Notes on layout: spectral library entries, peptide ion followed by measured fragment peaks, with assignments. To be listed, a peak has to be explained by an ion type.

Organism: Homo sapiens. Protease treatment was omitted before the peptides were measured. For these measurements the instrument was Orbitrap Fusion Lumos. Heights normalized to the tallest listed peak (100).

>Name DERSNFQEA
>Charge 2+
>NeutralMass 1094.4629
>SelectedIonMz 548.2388
1006.426 : 25 (b8)
989.399 : 5 (b8-NH3)
877.383 : 100 (b7)
860.357 : 3 (b7-NH3)
849.388 : 16 (a7)
749.324 : 84 (b6)
732.299 : 6 (b6-NH3)
721.329 : 49 (a6)
602.255 : 42 (b5)
585.228 : 3 (b5-NH3)
430.682 : 6 (b7-NH3++)
430.189 : 4 (b7-H2O++)
401.179 : 4 (b3)
329.146 : 4 (y3-H2O)
276.135 : 4 (internal FQ)
258.109 : 5 (internal QE)
245.078 : 3 (b2)
219.098 : 6 (y2)
217.083 : 4 (a2)
201.088 : 41 (y2-H2O)
120.081 : 21 (immonium F)
102.055 : 7 (immonium E)
101.071 : 5 (immonium Q)
P(correct): 0.99

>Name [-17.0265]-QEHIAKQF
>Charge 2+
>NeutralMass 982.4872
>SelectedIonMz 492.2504
983.498 : 100 (parent)
818.419 : 37 (b7)
800.408 : 33 (b7-H2O)
743.422 : 13 (y6)
690.359 : 24 (b6)
606.362 : 6 (y5)
562.264 : 36 (b5)
441.283 : 5 (internal IAKQ)
422.241 : 5 (y3)
378.142 : 57 (b3)
350.147 : 8 (a3)
294.146 : 7 (y2)
277.119 : 11 (y2-NH3)
276.135 : 8 (y2-H2O)
166.087 : 11 (y1)
120.081 : 20 (immonium F)
110.072 : 11 (immonium H)
101.071 : 5 (immonium Q)
P(correct): 0.99

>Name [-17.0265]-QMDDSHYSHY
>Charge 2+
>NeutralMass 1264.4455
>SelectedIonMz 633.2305
1265.458 : 100 (parent)
1084.383 : 17 (b9)
1066.371 : 8 (b9-H2O)
1056.388 : 28 (a9)
1023.384 : 9 (y8)
1005.373 : 2 (y8-H2O)
947.324 : 14 (b8)
929.313 : 5 (b8-H2O)
919.329 : 1 (a8)
908.357 : 7 (y7)
860.292 : 6 (b7)
832.297 : 2 (a7)
793.329 : 11 (y6)
706.298 : 8 (y5)
697.228 : 7 (b6)
679.217 : 2 (b6-H2O)
669.233 : 5 (a6)
569.238 : 8 (y4)
473.136 : 1 (b4)
406.174 : 5 (y3)
388.163 : 3 (y3-H2O)
358.108 : 2 (b3)
319.141 : 5 (y2)
243.081 : 2 (b2)
225.099 : 2 (internal SH)
215.086 : 1 (a2)
182.082 : 3 (y1)
136.076 : 4 (immonium Y)
110.072 : 9 (immonium H)
P(correct): 0.99

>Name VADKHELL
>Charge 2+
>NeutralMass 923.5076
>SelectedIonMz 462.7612
924.517 : 60 (parent)
825.450 : 100 (y7)
807.439 : 10 (y7-H2O)
793.423 : 41 (b7)
765.427 : 35 (a7)
754.412 : 43 (y6)
736.401 : 5 (y6-H2O)
680.338 : 59 (b6)
662.328 : 1 (b6-H2O)
652.343 : 13 (a6)
639.385 : 12 (y5)
621.374 : 1 (y5-H2O)
551.295 : 4 (b5)
533.285 : 13 (b5-H2O)
511.289 : 12 (y4)
510.232 : 10 (internal DKHE)
508.289 : 6 (internal KHEL)
493.278 : 1 (y4-H2O)
452.226 : 2 (internal ADKH)
395.205 : 3 (internal KHE)
381.190 : 1 (internal DKH)
380.194 : 4 (internal HEL)
362.184 : 2 (internal HEL-H2O)
320.196 : 1 (y5++)
286.141 : 2 (b3)
267.110 : 5 (internal HE)
245.187 : 7 (y2)
243.135 : 1 (internal EL)
215.140 : 1 (internal EL-CO)
171.113 : 12 (b2)
143.118 : 18 (a2)
132.102 : 7 (y1)
110.072 : 2 (immonium H)
102.055 : 1 (immonium E)
P(correct): 0.99

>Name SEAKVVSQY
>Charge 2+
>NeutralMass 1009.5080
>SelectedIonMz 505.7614
829.445 : 45 (b8)
812.417 : 8 (b8-NH3)
811.434 : 46 (b8-H2O)
794.443 : 73 (y7)
777.416 : 57 (y7-NH3)
723.407 : 11 (y6)
701.385 : 50 (b7)
683.375 : 26 (b7-H2O)
614.353 : 77 (b6)
596.342 : 9 (b6-H2O)
586.358 : 8 (a6)
515.284 : 50 (b5)
497.273 : 15 (b5-H2O)
416.215 : 14 (b4)
406.220 : 8 (b8-H2O++)
398.277 : 24 (internal AKVV)
397.173 : 11 (y3)
380.146 : 37 (y3-NH3)
293.114 : 35 (y2-NH3)
292.130 : 12 (y2-H2O)
288.120 : 9 (b3)
217.082 : 89 (b2)
216.098 : 29 (internal SQ)
189.087 : 100 (a2)
182.082 : 93 (y1)
136.076 : 47 (immonium Y)
101.071 : 12 (immonium Q)
P(correct): 0.99

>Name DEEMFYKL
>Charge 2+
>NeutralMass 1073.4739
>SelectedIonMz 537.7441
830.415 : 54 (y6)
812.404 : 14 (y6-H2O)
701.372 : 38 (y5)
570.331 : 30 (y4)
423.262 : 29 (y3)
374.121 : 41 (b3)
260.198 : 32 (y2)
245.078 : 71 (b2)
217.083 : 75 (a2)
132.102 : 100 (y1)
120.081 : 15 (immonium F)
102.055 : 43 (immonium E)
P(correct): 0.99